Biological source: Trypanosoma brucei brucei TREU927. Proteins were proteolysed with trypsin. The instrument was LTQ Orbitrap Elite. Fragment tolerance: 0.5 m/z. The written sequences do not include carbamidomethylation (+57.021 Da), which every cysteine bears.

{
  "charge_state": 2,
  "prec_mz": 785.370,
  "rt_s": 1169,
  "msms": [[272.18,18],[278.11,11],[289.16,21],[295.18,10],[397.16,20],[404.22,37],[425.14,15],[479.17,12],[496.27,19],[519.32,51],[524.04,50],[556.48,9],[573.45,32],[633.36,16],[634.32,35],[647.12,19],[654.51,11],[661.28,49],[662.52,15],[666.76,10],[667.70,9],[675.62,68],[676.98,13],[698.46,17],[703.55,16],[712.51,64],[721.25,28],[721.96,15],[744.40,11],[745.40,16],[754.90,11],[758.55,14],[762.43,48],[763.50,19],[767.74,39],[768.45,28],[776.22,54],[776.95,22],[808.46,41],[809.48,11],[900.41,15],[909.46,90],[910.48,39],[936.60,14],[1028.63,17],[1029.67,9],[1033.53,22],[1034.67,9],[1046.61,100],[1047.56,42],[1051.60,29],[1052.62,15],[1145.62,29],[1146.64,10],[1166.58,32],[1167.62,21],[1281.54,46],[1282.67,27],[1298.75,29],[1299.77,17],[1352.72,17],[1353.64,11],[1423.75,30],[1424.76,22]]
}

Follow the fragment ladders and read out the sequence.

The precursor is at m/z 785.370, its charge is 2+, and its neutral mass is 1568.725 Da.

The y series goes from the C-terminus, and its starting value is water plus a proton (19.018):
y 289.16: +270.14 = a gap, perhaps N + R
y 404.22: +115.06 = D
y 519.32: +115.10 = D
y 634.32: +115.00 = D
y 762.43: +128.11 = K/Q
y 909.46: +147.03 = F
y 1046.61: +137.15 = H
y 1145.62: +99.01 = V
Between the last y ion and the whole peptide (MH+): 424.11 = a gap of unknown composition

The b-ion series, read from the N-terminus, with a start of 1.007 (one proton):
b 278.11: +277.10 = a gap, perhaps N + Y
b 425.14: +147.03 = F
b 661.28: +236.14 = a gap, perhaps H + V
b 808.46: +147.18 = F
b 936.60: +128.14 = K/Q
b 1051.60: +115.00 = D
b 1166.58: +114.98 = D
b 1281.54: +114.96 = D
b 1352.72: +71.18 = A
b 1423.75: +71.03 = A
Remaining mass between the last b ion and MH+ - H2O: 127.97 = K/Q

Partial sequence: [gap 277.10]FVHF(K/Q)DDDAA(K/Q).

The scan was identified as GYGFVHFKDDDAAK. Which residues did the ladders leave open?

GYG weighs 277.106, for the gap of 277.10.
Its calculated mass is 1568.726 Da, and the precursor gives 1568.725.

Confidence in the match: high
Labelled peaks: 272.18 [y3-NH3] | 278.11 [b3] | 289.16 [y3] | 397.16 [a4] | 404.22 [y4] | 425.14 [b4] | 496.27 [a5] | 519.32 [y5] | 524.04 [y9^2+] | 573.45 [y10^2+] | 633.36 [a6] | 634.32 [y6] | 647.12 [y11^2+] | 661.28 [b6] | 675.62 [y12^2+] | 676.98 [b12^2+] | 712.51 [b13^2+] | 744.40 [y7-H2O] | 745.40 [y7-NH3] | 762.43 [y7] | 763.50 [y7 13C] | 776.22 [prec-H2O^2+] | 808.46 [b7] | 809.48 [b7 13C] | 909.46 [y8] | 910.48 [y8 13C] | 936.60 [b8] | 1033.53 [b9-H2O] | 1034.67 [b9-H2O 13C] | 1046.61 [y9] | 1047.56 [y9 13C] | 1051.60 [b9] | 1052.62 [b9 13C] | 1145.62 [y10] | 1146.64 [y10 13C] | 1166.58 [b10] | 1167.62 [b10 13C] | 1281.54 [b11] | 1282.67 [b11 13C] | 1352.72 [b12] | 1353.64 [b12 13C] | 1423.75 [b13] | 1424.76 [b13 13C]